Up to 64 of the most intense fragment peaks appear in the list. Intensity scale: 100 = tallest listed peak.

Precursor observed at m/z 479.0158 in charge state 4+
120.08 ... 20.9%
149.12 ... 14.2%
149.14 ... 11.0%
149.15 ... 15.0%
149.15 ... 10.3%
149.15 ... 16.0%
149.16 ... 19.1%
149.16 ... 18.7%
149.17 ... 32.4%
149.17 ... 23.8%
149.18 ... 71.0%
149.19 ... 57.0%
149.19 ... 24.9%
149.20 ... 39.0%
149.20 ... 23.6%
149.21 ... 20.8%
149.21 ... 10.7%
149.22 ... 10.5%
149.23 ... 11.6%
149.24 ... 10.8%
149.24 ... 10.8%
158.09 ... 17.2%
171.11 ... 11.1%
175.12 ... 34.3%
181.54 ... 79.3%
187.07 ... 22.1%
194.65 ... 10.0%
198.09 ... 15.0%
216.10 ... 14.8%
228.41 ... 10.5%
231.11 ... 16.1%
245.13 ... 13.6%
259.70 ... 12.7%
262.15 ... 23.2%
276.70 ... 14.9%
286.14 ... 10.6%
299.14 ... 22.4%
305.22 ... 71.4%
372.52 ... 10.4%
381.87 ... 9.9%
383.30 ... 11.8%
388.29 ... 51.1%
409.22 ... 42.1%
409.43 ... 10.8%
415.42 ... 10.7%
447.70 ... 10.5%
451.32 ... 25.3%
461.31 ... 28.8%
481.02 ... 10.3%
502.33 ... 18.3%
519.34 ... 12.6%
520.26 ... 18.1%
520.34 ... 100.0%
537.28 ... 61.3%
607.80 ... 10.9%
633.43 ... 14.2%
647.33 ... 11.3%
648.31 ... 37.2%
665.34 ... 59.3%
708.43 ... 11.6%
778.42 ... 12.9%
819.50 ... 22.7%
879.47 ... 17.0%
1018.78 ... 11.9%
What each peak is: Imm-F 120.08; y1-NH3 158.09; y1 175.12; y2-NH3 245.13; y2 262.15; intact tag 305.22; y3 409.22; b2-H2O 502.33; y4-NH3 520.26; b2 520.34; y4 537.28; b3 633.43; y5-H2O 647.33; y5-NH3 648.31; y5 665.34; y6 778.42; b5 819.50; y7 879.47
First choice: SK(tmtpro)LGESQTLQQFSR
Est. probability: 0.99
Intensity explained: 39%
Bonds covered: 10 of 13
Protein: Spectrin alpha chain, non-erythrocytic 1 (Sptan1, P16546)
Position in protein: 1545-1558
Observed mass: 1912.034 Da
Residues the ladder does not order: S1-K2, G4-E5, S6-Q7

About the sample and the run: Sample: Mus musculus. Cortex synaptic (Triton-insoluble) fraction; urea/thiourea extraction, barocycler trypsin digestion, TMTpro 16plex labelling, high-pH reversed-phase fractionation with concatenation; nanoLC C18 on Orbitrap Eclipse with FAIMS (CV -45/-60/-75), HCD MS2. Sample details: strain: Ts65Dn x B6C3F1 offspring; material: cerebral cortex synaptic fraction; extract: Triton-insoluble synaptic fraction. Protein cleavage by trypsin.